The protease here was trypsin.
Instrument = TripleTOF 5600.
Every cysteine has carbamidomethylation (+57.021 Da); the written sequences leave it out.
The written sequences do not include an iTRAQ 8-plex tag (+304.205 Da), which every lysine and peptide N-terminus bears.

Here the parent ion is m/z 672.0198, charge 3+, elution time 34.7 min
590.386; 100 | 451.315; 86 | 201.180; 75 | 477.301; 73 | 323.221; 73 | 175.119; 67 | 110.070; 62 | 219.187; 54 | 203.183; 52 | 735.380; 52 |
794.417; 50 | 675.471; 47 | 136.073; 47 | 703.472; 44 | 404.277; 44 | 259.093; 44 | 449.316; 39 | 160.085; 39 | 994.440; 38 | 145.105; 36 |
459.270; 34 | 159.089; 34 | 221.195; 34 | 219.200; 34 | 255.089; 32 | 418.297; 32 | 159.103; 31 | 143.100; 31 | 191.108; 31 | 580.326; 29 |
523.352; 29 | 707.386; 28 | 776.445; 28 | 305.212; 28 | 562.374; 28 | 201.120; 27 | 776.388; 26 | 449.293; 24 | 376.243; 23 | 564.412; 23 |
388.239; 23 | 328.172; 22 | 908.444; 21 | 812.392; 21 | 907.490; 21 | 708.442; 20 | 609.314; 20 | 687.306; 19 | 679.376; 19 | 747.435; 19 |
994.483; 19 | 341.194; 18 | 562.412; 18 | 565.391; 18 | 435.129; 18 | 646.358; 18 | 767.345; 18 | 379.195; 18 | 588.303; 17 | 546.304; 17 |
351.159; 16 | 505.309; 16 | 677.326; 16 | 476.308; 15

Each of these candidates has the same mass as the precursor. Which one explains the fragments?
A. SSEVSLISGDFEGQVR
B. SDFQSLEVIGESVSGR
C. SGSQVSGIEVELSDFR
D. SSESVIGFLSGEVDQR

A, sequence SSEVSLISGDFEGQVR.

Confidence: 0.99
Peak identities:
175.119	y1
305.212	whole tag
459.270	y4
580.326	a3
588.303	y5
707.386	b4
735.380	y6
794.417	b5
907.490	b6
994.440	y9